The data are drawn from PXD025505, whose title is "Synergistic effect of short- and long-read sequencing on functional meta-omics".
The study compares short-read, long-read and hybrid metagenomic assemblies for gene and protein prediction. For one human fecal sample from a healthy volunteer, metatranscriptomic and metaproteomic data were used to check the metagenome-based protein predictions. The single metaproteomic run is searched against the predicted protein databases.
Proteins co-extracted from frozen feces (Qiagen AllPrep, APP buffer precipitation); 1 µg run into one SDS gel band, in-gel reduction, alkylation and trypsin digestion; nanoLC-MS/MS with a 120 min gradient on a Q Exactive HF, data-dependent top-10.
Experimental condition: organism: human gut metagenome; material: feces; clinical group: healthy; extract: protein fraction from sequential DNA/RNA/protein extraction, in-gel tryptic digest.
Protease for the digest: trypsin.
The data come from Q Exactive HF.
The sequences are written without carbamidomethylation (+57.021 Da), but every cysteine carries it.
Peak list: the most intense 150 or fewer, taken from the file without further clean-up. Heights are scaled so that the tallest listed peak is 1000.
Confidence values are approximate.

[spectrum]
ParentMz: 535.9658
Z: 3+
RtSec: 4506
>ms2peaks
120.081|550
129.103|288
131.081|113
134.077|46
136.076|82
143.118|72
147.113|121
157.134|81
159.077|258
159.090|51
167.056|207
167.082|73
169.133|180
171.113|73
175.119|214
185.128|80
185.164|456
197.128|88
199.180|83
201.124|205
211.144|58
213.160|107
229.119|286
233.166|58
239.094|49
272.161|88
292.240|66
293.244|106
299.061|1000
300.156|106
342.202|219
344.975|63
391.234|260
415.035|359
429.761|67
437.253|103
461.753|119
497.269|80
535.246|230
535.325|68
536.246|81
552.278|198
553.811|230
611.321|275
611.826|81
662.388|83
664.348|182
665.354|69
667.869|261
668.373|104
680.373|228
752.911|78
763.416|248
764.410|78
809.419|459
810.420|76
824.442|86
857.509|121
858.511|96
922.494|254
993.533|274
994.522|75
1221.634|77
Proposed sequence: TGLLDLALEKDYVR
Match confidence: secure
Modified residues: none | Chemical formula: C72H120N18O23 | Monoisotopic mass: 1604.8774 Da | Error: -1.1 ppm | Share of listed intensity explained: 38% | Cleavages seen: 12 of 13 | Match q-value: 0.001 | Order not shown by the fragments: Y12-V13
Fragment annotation:
| m/z | ion |
|---|---|
| 809.419 | y6 |
| 611.321 | y10^2 |
| 993.533 | y8 |
| 667.869 | y11^2 |
| 159.077 | b2 |
| 922.494 | y7 |
| 553.811 | y9^2 |
| 680.373 | y5 |
| 342.202 | internal LLD |
| 175.119 | y1 |
| 552.278 | y4 |
| 461.753 | y7^2 |
| 131.081 | a2 |
| 300.156 | internal DLA |
| 668.373 | y11^2 isotope |
| 437.253 | y3 |
| 272.161 | b3 |
| 136.076 | immonium Y |
| 611.826 | y10^2 isotope |
| 497.269 | y8^2 |
| 752.911 | y13^2 |
| 1221.634 | y10 |
| 810.420 | y6 isotope |